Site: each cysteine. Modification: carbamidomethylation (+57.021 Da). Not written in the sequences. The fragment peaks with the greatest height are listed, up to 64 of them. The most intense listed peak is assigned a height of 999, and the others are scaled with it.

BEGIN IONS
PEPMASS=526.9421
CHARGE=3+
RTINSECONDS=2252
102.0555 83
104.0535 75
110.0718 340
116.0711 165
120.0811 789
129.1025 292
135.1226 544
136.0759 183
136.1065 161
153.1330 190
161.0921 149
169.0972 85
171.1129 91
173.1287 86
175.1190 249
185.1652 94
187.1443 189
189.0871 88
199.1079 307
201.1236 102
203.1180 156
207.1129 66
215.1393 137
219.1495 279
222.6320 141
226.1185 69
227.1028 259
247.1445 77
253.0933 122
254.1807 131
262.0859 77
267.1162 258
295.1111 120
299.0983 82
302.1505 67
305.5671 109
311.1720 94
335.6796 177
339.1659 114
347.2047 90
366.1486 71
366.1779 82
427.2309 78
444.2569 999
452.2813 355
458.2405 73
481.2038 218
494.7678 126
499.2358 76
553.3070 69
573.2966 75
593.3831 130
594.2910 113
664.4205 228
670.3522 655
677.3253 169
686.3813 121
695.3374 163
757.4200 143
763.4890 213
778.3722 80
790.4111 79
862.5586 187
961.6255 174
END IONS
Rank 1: LDHDITLTPEPATR
How sure: 99%
PTMs: none; Calculated mass: 1577.8049 Da; Protein match: Myeloperoxidase (Mpo, P11247); Precursor neutral mass: 1577.804 Da; Stretches of unproven order: L1-H3, L7-T8, A12-T13
Annotated peaks:
m/z 444.2569: y4
m/z 670.3522: y6
m/z 110.0718: immonium H
m/z 175.1190: y1
m/z 481.2038: b4
m/z 335.6796: y6 2+
m/z 677.3253: b6-H2O
m/z 695.3374: b6
m/z 222.6320: y4 2+
m/z 339.1659: b6-H2O 2+
m/z 594.2910: b5
m/z 201.1236: a2
m/z 347.2047: y3
m/z 102.0555: immonium E
m/z 366.1779: b3
m/z 790.4111: b7-H2O
m/z 427.2309: y4-NH3
m/z 573.2966: y5

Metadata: The biological source of the sample is Mus musculus. Experimental condition: treatment: pulsed SILAC heavy lysine diet. Digested with trypsin. The peptide ions were fragmented by HCD.